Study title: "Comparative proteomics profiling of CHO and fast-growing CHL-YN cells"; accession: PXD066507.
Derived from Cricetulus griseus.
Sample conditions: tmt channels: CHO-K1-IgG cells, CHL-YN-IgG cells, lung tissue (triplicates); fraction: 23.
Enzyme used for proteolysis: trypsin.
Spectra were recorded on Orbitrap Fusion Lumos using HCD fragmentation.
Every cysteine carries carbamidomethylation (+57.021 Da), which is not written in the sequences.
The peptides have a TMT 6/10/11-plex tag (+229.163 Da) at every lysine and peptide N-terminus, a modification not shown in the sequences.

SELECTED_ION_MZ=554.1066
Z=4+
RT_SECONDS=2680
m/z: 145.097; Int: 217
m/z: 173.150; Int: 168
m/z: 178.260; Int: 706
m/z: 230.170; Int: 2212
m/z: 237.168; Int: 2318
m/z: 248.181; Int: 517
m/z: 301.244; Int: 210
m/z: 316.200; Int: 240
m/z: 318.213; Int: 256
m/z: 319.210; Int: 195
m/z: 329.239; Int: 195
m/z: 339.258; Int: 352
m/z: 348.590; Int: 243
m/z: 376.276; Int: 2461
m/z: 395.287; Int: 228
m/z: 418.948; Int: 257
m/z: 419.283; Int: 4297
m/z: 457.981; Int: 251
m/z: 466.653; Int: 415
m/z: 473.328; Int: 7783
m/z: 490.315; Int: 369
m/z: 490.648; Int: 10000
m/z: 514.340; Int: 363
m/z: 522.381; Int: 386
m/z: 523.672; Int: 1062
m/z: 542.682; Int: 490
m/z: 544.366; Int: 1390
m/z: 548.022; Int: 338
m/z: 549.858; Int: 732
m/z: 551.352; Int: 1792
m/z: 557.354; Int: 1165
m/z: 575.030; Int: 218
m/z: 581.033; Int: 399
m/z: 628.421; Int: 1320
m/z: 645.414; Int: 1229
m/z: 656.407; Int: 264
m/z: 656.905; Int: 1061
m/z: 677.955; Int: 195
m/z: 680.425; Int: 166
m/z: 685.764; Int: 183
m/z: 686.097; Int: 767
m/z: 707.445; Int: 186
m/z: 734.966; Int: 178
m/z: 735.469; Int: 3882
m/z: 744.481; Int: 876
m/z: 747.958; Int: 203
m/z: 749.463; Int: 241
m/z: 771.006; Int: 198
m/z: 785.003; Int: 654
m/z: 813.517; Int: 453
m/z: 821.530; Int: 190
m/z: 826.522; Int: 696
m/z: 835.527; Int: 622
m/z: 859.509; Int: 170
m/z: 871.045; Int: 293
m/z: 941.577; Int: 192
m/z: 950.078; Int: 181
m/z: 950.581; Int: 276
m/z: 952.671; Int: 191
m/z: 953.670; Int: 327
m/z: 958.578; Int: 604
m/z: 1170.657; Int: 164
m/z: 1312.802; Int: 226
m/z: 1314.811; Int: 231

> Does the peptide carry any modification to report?
Negative.

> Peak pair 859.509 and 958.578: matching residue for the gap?
The spacing of 99.069 matches valine (V), whose residue mass is 99.068.

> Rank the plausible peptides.
VKKPDVDVTAPK
Certainty: near certain

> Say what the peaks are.
230.17 -> whole tag, 237.17 -> y(2)^2+, 301.24 -> a(1), 329.24 -> b(1), 348.59 -> b(3)^3+, 376.28 -> y(1), 419.28 -> b(5)^3+, 473.33 -> y(2), 490.65 -> b(7)^3+, 522.38 -> b(3)^2+, 523.67 -> b(8)^3+, 544.37 -> y(3), 557.35 -> b(9)^3+, 581.03 -> b(10)^3+, 628.42 -> b(5)^2+, 645.41 -> y(4), 677.96 -> b(6)^2+, 735.47 -> b(7)^2+, 744.48 -> y(5), 785.00 -> b(8)^2+, 826.52 -> b(9)-H2O^2+, 835.53 -> b(9)^2+, 859.51 -> y(6), 871.05 -> b(10)^2+, 958.58 -> y(7), 1170.66 -> y(9)

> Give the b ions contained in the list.
b1, b3, b5, b6, b7, b8, b9 and b10.

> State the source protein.
Neuroblast differentiation-associated protein AHNAK isoform X20 (Ahnak, A0A9J7GVT0), residues 3188 to 3199 (shared; other genes: 1).

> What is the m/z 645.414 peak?
The peak at m/z 645.414 is the ion y(4), which here means the last 4 residues (TAPK), charge 1+.